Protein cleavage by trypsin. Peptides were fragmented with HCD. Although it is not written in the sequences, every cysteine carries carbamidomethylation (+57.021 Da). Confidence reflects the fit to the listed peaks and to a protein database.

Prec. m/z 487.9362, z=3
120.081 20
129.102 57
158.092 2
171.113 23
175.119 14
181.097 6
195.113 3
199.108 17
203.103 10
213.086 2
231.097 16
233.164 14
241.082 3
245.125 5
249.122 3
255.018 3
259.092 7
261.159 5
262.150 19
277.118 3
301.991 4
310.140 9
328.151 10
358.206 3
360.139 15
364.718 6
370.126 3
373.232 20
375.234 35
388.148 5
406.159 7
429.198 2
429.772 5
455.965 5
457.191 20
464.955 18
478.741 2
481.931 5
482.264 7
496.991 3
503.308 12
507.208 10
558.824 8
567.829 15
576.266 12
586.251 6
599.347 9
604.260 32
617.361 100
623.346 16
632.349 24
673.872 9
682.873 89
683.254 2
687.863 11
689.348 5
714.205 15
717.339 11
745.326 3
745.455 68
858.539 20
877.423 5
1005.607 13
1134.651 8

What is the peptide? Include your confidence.
PTEEFIKELLSR (secure)

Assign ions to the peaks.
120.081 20 Imm-F
129.102 57 ?
158.092 2 y(1)-17
171.113 23 a(2)
175.119 14 y(1)
181.097 6 b(2)-18
195.113 3 ?
199.108 17 b(2)
203.103 10 int. TE-28
213.086 2 int. TE-18
231.097 16 int. TE
233.164 14 int. FI-28
241.082 3 int. EE-18
245.125 5 y(2)-17
249.122 3 int. EF-28
255.018 3 ?
259.092 7 int. EE
261.159 5 int. FI
262.150 19 y(2)
277.118 3 int. EF
301.991 4 ?
310.140 9 b(3)-18
328.151 10 b(3)
358.206 3 y(3)-17
360.139 15 int. TEE
364.718 6 y(6)-17^2+
370.126 3 ?
373.232 20 y(6)^2+
375.234 35 y(3)
388.148 5 int. EEF-18
406.159 7 int. EEF
429.198 2 a(4)
429.772 5 y(7)^2+
455.965 5 ?
457.191 20 b(4)
464.955 18 ?
478.741 2 b(8)-18^2+
481.931 5 p-18^3+
482.264 7 p-17^3+
496.991 3 ?
503.308 12 y(8)^2+
507.208 10 int. TEEF
558.824 8 y(9)-18^2+
567.829 15 y(9)^2+
576.266 12 a(5)
586.251 6 b(5)-18
599.347 9 y(5)-18
604.260 32 b(5)
617.361 100 y(5)
623.346 16 y(10)-18^2+
632.349 24 y(10)^2+
673.872 9 y(11)-18^2+
682.873 89 y(11)^2+
683.254 2 ?
687.863 11 ?
689.348 5 a(6)
714.205 15 ?
717.339 11 b(6)
745.326 3 ?
745.455 68 y(6)
858.539 20 y(7)
877.423 5 ?
1005.607 13 y(8)
1134.651 8 y(9)